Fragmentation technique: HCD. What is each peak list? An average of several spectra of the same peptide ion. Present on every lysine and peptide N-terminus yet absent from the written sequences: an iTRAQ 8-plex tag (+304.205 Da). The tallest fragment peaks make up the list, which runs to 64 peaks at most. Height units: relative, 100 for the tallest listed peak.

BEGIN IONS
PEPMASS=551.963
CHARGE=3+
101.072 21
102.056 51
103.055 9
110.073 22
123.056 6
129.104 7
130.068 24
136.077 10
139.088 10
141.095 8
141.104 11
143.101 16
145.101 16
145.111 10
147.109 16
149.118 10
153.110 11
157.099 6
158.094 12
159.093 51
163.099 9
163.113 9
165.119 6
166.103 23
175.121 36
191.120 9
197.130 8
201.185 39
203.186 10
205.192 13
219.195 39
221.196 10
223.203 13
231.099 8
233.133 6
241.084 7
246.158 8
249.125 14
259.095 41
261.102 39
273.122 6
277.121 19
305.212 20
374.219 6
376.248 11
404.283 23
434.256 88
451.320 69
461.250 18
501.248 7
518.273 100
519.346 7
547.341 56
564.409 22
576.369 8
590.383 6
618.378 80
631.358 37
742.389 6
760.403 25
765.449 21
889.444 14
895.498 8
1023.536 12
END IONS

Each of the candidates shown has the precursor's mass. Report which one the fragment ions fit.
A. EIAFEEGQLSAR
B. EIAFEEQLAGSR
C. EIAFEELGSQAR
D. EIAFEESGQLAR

C, that is, EIAFEELGSQAR. Matched b and y fragment ions: 10 for A, 9 for B, 13 for C and 10 for D.

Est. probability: 99%
Peaks accounted for: Imm-Q 101.072; Imm-E 102.056; y1-NH3 158.094; y1 175.121; int(EE-CO) 231.099; int(EE-H2O) 241.084; y2 246.158; int(FE-CO) 249.125; int(EE) 259.095; int(GSQ) 273.122; int(FE) 277.121; cleaved tag 305.212; y3 374.219; b1 434.256; y4 461.250; y5-NH3 501.248; y5 518.273; a2 519.346; b2 547.341; a3 590.383; b3 618.378; y6 631.358; y7-H2O 742.389; y7 760.403; b4 765.449; y8 889.444; b6 1023.536